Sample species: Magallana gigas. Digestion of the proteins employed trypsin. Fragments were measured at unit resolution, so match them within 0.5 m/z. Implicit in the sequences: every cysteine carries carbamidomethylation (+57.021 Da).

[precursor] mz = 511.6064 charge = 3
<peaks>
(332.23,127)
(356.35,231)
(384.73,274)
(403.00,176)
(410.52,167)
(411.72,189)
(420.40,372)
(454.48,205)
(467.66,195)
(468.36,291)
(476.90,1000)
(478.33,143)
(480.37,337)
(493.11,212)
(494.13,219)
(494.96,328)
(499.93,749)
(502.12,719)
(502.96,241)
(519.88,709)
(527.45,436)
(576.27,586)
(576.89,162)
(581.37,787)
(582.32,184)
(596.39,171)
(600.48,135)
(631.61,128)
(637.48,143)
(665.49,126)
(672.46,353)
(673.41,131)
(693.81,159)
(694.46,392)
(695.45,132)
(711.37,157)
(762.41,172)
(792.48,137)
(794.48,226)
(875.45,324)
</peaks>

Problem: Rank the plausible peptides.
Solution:
- NRPDIDQLTGYLK (99%)

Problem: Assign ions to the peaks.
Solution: 356.35 [b6(2+)], 420.40 [b7(2+)], 476.90 [b8(2+)], 480.37 [y4], 527.45 [b9(2+)], 581.37 [y5], 582.32 [y5 isotope], 596.39 [b5], 637.48 [b11(2+)], 693.81 [b12(2+)], 694.46 [y6], 695.45 [y6 isotope], 711.37 [b6]